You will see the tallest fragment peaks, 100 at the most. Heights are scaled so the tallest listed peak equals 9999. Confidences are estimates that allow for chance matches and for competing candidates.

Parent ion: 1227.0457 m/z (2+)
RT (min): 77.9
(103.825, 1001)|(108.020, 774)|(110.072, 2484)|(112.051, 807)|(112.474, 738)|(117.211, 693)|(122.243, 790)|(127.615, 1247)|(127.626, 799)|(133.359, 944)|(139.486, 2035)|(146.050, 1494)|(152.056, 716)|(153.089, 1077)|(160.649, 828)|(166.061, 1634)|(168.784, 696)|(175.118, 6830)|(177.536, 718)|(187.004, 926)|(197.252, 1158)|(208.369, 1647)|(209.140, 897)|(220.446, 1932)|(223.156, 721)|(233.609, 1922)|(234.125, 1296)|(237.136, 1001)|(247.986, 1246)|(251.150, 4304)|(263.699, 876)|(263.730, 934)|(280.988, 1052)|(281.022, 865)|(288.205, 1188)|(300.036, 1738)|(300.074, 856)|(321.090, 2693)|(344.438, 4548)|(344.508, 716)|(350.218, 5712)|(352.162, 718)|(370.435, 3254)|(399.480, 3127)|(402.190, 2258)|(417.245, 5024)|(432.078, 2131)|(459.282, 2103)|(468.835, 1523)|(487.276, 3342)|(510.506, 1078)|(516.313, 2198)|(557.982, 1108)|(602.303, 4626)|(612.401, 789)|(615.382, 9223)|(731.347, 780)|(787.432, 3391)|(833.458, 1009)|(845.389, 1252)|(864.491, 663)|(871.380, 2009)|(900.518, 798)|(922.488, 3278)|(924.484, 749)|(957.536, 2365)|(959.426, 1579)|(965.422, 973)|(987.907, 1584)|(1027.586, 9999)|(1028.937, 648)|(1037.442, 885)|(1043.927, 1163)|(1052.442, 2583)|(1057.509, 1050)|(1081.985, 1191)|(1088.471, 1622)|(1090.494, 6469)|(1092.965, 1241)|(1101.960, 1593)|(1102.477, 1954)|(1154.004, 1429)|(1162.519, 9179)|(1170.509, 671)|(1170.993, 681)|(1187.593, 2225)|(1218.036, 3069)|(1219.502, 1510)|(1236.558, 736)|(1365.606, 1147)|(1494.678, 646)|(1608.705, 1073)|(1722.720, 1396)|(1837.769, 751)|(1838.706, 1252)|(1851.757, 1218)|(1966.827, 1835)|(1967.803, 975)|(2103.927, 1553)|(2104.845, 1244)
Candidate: LHVHDENNEC[Glutathione]GIGDVVEIR, probability 0.90
Formula: C99H157N31O38S2
Calculated mass: 2452.0747 Da
Error: +0.9 ppm
Matched intensity: 43%
Bonds covered: 17 of 18
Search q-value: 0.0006
Neutral mass: 2452.077 Da
Order not shown by the fragments: G13-D14
Fragment annotation: y1 175.118, y2 288.205, y3 417.245, y4 516.313, y5 615.382, y7 787.432, y8 900.518, y9 957.536, y10 1365.606, y11 1494.678, y12 1608.705, y13 1722.720, y14 1851.757, y15 1966.827, y16(2+) 1052.442, y17(2+) 1101.960, y18(2+) 1170.509, b2 251.150, b3 350.218, b4 487.276, b5 602.303, b6 731.347, b7 845.389, b8 959.426, b9 1088.471, b14 1838.706, y16-NH3(2+) 1043.927, y17-H2O(2+) 1092.965, a2 223.156, a4 459.282, precursor-H2O(2+) 1218.036, internal-HV-CO 209.140, internal-HV 237.136, internal-VHD 352.162, Imm-H 110.072

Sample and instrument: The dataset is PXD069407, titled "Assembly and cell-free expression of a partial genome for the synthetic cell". Recorded for this sample: material: cell-free expression reaction (PURE system); time: 16 h at 37 °C; extract: tryptic digest. The peptides come from proteins digested with trypsin. Source instrument: Q Exactive.